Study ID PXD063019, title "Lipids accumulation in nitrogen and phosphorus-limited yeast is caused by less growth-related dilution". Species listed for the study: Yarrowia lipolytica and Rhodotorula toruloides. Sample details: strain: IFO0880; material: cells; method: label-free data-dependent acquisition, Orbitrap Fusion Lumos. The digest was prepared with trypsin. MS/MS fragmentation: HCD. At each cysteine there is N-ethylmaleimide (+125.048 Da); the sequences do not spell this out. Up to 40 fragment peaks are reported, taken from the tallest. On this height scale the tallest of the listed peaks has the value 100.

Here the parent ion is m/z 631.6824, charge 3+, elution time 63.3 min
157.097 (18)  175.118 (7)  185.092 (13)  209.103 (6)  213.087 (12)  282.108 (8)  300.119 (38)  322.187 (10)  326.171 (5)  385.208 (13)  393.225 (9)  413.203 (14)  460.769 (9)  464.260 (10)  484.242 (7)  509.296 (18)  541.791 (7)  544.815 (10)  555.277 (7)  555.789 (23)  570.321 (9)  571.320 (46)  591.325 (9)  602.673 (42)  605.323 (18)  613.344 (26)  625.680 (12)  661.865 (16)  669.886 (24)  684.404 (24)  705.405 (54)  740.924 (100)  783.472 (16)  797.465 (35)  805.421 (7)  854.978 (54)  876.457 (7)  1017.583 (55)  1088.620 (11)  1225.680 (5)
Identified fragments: 175.118: y1+ +R, 571.320: y5+, 684.404: y6+ +L, 783.472: y7+ +V, 460.769: y8++ +H, 1017.583: y9+ +P, 509.296: y9++, 1088.620: y10+ +A, 544.815: y10++, 1225.680: y11+ +H, 613.344: y11++, 669.886: y12++ +L, 705.405: y13++ +A, 740.924: y14++ +A, 797.465: y15++ +L, 854.978: y16++ +D, 570.321: y16+++, 602.673: y17+++ +P, 185.092: b2+ +SP, 300.119: b3+ +D, 413.203: b4+ +L, 484.242: b5+ +A, 555.277: b6+ +A, 805.421: b8+ +LH, 876.457: b9+ +A, 555.789: b11++ +PH, 605.323: b12++ +V, 661.865: b13++ +L, 282.108: b3-H2O+, 157.097: a2+, 385.208: a4+, 625.680: precursor-H2O+++, 209.103: HA internal, 213.087: PD internal, 322.187: ALH internal, 326.171: PDL internal, 393.225: AALH internal
Call: SPDLAALHAPHVLPGIER
Probability correct: 0.99
Other possibilities: none in contention
Modified residues: none | Chemical formula: C85H137N25O24 | Monoisotopic mass: 1892.0268 Da | Error: -0.8 ppm | Backbone bonds with an ion: 14 of 17 | Order not shown by the fragments: P14-E17